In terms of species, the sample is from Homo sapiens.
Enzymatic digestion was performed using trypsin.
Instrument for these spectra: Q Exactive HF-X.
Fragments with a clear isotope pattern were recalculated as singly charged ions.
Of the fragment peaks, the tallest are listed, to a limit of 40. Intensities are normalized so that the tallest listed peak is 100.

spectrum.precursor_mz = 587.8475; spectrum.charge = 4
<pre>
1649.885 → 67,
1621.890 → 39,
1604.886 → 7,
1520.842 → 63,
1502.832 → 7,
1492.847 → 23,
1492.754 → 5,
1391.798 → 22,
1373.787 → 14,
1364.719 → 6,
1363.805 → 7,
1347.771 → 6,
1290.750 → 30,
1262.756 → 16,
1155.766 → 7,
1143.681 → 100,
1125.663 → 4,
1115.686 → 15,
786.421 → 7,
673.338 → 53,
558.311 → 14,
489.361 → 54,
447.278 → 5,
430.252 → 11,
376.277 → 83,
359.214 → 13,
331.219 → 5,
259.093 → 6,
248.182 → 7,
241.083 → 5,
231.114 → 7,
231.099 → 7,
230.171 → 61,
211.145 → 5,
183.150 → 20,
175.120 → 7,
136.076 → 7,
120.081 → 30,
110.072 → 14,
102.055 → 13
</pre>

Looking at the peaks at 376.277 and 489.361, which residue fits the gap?
Subtraction gives 113.084, which matches the residue mass of leucine or isoleucine (L/I) (113.084).

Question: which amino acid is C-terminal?
K (lysine).

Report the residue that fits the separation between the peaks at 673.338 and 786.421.
The match is leucine or isoleucine (L/I): gap 113.083, residue mass 113.084.

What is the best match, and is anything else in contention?
[+229.1629]-EAQDIK[+229.1629]FTEEIPLK[+229.1629], probability 0.99

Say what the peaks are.
imm. E 102.055; imm. F 120.081; internal IP-CO 183.150; internal IP 211.145; whole tag 230.171; internal TE 231.099; internal EE-H2O 241.083; internal EE 259.093; a1 331.219; b1 359.214; y1 376.277; b2 430.252; y2 489.361; b3 558.311; b4 673.338; b5 786.421; a6 1115.686; b6-H2O 1125.663; b6 1143.681; a7 1262.756; b7 1290.750; a8 1363.805; b8-H2O 1373.787; b8 1391.798; a9 1492.847; b9-H2O 1502.832; b9 1520.842; a10 1621.890; b10 1649.885